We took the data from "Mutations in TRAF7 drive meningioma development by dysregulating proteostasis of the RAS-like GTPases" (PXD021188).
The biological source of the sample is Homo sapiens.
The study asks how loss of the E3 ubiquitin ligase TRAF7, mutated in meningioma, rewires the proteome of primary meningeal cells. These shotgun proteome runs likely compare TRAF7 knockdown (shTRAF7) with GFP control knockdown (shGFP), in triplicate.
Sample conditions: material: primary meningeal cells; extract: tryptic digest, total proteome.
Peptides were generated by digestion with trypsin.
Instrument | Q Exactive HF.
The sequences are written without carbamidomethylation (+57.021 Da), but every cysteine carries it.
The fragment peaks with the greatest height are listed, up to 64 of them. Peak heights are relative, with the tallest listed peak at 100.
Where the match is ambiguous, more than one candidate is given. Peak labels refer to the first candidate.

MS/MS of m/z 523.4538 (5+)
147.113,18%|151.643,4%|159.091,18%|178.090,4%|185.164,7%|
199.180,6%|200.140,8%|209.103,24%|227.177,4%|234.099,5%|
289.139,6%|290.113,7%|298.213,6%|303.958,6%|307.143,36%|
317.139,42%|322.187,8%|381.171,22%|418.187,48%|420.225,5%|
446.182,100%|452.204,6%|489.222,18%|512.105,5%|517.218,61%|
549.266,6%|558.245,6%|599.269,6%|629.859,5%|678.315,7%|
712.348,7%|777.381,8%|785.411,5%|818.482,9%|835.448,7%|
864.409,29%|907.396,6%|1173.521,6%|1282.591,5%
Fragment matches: 147.11: y1, 159.09: imm W, 199.18: internal-II-CO, 209.10: internal-HA, 227.18: internal-II, 289.14: a2, 290.11: y2-NH3, 298.21: internal-AII, 307.14: y2, 317.14: b2, 322.19: internal-HAI, 418.19: a3, 420.23: y3, 446.18: b3, 452.20: internal-GWHA, 489.22: a4, 517.22: b4, 549.27: y4, 558.25: b9++, 678.32: y5, 712.35: b12-NH3++, 777.38: y6, 785.41: y14++, 864.41: y7, 907.40: b7, 1173.52: y10
Candidate: RCEAFGWHAIIVDGHSVEELCK (prob. 0.99)
Modified residues: only the fixed ones
Theoretical neutral mass: 2612.2264 Da
Matched intensity: 84%
Backbone bonds with an ion: 14 of 21
Organism: Homo sapiens
Observed mass: 2612.233 Da